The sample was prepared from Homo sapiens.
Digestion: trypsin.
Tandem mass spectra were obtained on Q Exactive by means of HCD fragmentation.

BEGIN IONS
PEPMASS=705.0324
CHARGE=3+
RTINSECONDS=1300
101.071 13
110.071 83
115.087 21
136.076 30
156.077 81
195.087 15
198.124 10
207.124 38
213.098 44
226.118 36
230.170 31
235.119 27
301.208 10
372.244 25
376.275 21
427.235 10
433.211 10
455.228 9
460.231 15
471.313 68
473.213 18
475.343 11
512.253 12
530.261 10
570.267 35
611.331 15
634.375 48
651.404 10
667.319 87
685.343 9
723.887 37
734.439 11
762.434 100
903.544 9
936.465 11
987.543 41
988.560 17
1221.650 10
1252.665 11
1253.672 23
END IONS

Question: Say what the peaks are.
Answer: 156.077 (y1 +H) | 213.098 (y2 +G) | 473.213 (y4 +PY) | 570.267 (y5 +P) | 667.319 (y6 +P) | 301.208 (b1 +(tmt)-A) | 372.244 (b2 +A) | 471.313 (b3 +V) | 634.375 (b4 +Y) | 762.434 (b5 +Q) | 987.543 (b7 +PQ) | 1221.650 (b9 +PH) | 611.331 (b9(2+)) | 723.887 (b11(2+) +PQ) | 195.087 (y2-18) | 734.439 (a5) | 198.124 (int(QP-28)) | 207.124 (int(PH-28)) | 226.118 (int(QP)) | 235.119 (int(PH)) | 455.228 (int(PPPY)) | 460.231 (int(PQPH)) | 512.253 (int(PPPYG)) | 685.343 (int(PQPHPQ)) | 101.071 (immonium Q) | 110.071 (immonium H) | 136.076 (immonium Y) | 230.170 (cleaved tag)

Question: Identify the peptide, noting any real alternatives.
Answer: (tmt)-AAVYQPQPHPQPPPYGH
Certainty: 99%

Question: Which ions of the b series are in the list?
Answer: b1, b2, b3, b4, b5, b7, b9 and b11.

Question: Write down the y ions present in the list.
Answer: y1, y2, y4, y5 and y6.

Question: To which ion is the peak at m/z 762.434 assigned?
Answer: m/z 762.434, ion b5, the first 5 residues (AAVYQ), charge 1+.

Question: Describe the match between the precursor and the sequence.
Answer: m/z calculated: 705.0321. Resulting error: +0.5 ppm.